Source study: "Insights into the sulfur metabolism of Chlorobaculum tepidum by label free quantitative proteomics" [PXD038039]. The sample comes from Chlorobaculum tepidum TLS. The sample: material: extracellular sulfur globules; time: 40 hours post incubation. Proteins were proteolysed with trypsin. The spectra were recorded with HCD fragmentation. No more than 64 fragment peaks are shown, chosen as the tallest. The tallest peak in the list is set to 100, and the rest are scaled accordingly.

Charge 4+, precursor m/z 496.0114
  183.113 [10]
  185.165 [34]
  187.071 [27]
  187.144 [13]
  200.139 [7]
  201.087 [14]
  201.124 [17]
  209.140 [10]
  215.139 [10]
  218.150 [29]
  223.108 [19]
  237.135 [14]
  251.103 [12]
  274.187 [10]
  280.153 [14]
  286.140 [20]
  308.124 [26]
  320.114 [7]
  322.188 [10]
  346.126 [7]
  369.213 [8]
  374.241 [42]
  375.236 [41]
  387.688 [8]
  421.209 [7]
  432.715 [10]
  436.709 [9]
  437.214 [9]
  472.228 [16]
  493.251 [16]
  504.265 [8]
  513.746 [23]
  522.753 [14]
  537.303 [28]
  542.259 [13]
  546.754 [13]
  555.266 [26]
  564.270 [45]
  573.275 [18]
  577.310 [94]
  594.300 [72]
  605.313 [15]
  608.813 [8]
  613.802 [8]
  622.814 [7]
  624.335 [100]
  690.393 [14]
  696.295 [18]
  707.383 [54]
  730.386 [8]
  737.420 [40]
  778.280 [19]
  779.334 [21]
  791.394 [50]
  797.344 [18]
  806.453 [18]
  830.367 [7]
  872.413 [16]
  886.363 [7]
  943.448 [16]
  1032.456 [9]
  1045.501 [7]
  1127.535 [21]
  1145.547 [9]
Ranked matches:
- IKDREDDATTVISYGVAK (prob. 0.99)
Elemental formula: C85H141N23O31
Calculated monoisotopic mass: 1980.0164 Da
Matched intensity: 39%
Cleavages seen: 9 of 17
Protein's organism: Chlorobaculum tepidum
Precursor neutral mass: 1980.016 Da
Order not fixed by the main ion series: I1-D7, G15-V16, A17-K18
Matched peaks:
| m/z | ion |
|---|---|
| 200.139 | y2-H2O |
| 201.124 | y2-NH3 |
| 218.150 | y2 |
| 308.124 | int. SYG |
| 369.213 | y7^2 |
| 374.241 | y4 |
| 421.209 | int. ISYG |
| 436.709 | b7^2 |
| 437.214 | b7^2 isotope |
| 472.228 | b8^2 |
| 513.746 | b9-H2O^2 |
| 522.753 | b9^2 |
| 537.303 | y5 |
| 564.270 | b10-H2O^2 |
| 573.275 | b10^2 |
| 613.802 | b11-H2O^2 |
| 622.814 | b11^2 |
| 624.335 | y6 |
| 737.420 | y7 |
| 872.413 | b7 |
| 943.448 | b8 |
| 1127.535 | b10-H2O |
| 1145.547 | b10 |
Probably co-isolated: GEVITFNGR (2+, m/z 496.76): b2 187.071, b3 286.140, y4 493.251, y5 594.300, y6 707.383, y7 806.453